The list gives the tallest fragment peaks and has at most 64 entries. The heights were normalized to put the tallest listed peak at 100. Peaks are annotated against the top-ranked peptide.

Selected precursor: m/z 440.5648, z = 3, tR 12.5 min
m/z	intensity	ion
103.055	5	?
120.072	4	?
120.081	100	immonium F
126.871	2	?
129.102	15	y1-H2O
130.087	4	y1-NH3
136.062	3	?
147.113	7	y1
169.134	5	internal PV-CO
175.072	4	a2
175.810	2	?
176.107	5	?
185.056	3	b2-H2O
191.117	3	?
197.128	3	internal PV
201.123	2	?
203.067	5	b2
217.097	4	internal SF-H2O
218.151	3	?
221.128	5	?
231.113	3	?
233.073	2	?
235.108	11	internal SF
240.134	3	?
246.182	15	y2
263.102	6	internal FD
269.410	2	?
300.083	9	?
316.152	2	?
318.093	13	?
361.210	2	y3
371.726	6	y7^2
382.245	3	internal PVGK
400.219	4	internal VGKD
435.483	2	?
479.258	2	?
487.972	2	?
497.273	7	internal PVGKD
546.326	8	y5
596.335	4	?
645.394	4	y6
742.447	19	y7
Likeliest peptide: DSFDLPVGKDVK (prob. 0.98)
Formula: C59H94N14O20 | Bond coverage: 7 of 11 | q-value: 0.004 | Precursor neutral mass: 1318.673 Da | Peptide ends: one end was not made by the enzyme | Residues whose order the peaks leave open: D1-S2, F3-L5, G8-K9

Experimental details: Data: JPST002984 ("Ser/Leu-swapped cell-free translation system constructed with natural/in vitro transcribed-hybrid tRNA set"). Conditions of this sample: organism: none (cell-free translation system, Escherichia coli components); material: cell-free translation products (peptides). Enzyme used for proteolysis: trypsin. Mass spectrometer Q Exactive, fragmentation HCD.